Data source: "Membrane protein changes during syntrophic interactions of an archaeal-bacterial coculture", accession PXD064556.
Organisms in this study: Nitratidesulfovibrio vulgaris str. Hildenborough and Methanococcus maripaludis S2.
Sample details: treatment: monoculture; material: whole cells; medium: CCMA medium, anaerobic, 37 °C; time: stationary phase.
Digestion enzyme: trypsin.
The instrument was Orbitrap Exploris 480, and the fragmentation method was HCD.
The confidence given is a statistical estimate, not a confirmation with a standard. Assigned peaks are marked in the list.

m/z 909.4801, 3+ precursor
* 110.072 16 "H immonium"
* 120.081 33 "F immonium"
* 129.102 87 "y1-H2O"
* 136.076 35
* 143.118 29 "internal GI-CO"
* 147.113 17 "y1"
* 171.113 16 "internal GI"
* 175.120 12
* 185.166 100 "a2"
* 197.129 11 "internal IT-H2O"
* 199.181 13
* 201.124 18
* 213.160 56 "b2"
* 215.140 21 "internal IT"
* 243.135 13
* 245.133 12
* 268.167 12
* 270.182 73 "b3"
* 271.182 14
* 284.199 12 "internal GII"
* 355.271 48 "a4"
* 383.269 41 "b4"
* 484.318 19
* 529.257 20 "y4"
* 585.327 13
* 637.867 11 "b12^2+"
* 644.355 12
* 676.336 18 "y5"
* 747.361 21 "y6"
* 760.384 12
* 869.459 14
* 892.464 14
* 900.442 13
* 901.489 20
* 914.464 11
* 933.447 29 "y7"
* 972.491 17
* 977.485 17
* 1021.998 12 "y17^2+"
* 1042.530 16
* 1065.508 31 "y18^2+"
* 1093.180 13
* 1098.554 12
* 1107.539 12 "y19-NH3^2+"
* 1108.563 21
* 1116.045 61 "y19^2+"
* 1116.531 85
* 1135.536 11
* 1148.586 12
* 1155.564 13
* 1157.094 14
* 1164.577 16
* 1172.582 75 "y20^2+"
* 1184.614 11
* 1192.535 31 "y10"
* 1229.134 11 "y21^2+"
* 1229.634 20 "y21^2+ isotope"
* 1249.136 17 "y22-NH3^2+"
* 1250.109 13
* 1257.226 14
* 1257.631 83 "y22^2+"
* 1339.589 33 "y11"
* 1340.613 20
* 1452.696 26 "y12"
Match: LVGIITSTDFVKLFGSDWAFNHMK [99%]
Monoisotopic mass: 2725.3938 Da
Backbone bonds with an ion: 14 of 23
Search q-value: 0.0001
Protein: CBS domain (MMP1252, Q6LXU5)
Protein positions: 188-211
Observed mass: 2725.418 Da